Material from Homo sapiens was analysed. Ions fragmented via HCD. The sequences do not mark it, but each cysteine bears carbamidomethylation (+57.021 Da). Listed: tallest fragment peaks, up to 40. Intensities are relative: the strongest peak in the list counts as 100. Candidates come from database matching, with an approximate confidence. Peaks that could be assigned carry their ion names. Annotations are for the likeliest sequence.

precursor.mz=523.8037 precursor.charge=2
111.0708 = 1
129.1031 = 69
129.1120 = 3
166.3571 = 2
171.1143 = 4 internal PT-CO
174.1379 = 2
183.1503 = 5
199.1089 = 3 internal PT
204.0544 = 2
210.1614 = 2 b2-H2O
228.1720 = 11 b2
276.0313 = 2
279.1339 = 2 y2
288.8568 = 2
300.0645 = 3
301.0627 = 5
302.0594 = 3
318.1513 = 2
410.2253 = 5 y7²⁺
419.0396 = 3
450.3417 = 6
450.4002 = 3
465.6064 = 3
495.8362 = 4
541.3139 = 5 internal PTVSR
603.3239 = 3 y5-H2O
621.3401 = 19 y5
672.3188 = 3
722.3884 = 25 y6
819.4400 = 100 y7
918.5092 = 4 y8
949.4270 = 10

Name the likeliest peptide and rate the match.
- KVPTVSRPY | 99%

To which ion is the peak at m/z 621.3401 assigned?
The peak at m/z 621.3401 is assigned to y5, which represents the last 5 residues (VSRPY), charge 1+.

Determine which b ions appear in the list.
b2.